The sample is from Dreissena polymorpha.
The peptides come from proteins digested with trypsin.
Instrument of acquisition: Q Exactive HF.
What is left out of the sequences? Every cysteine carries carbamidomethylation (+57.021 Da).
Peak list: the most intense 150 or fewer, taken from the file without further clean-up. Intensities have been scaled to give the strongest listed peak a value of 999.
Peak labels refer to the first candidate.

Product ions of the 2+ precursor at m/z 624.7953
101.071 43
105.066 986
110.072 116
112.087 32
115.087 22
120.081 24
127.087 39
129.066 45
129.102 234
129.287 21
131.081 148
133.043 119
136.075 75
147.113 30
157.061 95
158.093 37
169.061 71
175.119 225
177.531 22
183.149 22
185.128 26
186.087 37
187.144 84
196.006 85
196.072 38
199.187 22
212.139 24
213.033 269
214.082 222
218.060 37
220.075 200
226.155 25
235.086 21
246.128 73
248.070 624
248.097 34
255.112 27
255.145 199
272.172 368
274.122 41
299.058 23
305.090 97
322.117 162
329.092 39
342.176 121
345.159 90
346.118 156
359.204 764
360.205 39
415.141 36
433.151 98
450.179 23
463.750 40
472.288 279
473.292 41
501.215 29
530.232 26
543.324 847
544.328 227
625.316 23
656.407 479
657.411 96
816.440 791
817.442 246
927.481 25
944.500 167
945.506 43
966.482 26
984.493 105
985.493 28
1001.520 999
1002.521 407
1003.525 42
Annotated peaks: 175.119 [y1]; 272.172 [y2]; 359.204 [y3]; 472.288 [y4]; 543.324 [y5]; 656.407 [y6]; 816.440 [y7]; 944.500 [y8]; 1001.520 [y9]; 248.070 [b2]; 305.090 [b3]; 433.151 [b4]; 158.093 [y1-NH3]; 255.145 [y2-NH3]; 342.176 [y3-NH3]; 463.750 [y8-H2O++]; 984.493 [y9-NH3]; 415.141 [b4-H2O]; 220.075 [a2]; 185.128 [internal-IA]; 186.087 [internal-GQ]; 218.060 [internal-CG]; 246.128 [internal-CI-CO]; 274.122 [internal-CI]; 345.159 [internal-CIA]; 346.118 [internal-CGQ]; 101.071 [imm Q]; 112.087 [imm R-NH3]; 133.043 [imm C(cam)]; 360.205 [y3 isotope]; 473.292 [y4 isotope]; 544.328 [y5 isotope]; 657.411 [y6 isotope]; 817.442 [y7 isotope]; 945.506 [y8 isotope]; 985.493 [y9-NH3 isotope]; 1002.521 [y9 isotope]; 1003.525 [y9 2nd isotope]
Assignment: SCGQCIAISPR
Conf.: 99%
Runners-up: none
Mods: only the fixed ones
Formula: C49H85N17O17S2
Theoretical neutral mass: 1247.5751 Da
Precursor mass error: +0.8 ppm
Bonds covered: 9 of 10
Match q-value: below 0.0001
Species: Dreissena polymorpha
Neutral mass: 1247.576 Da
Order not shown by the fragments: S1-C2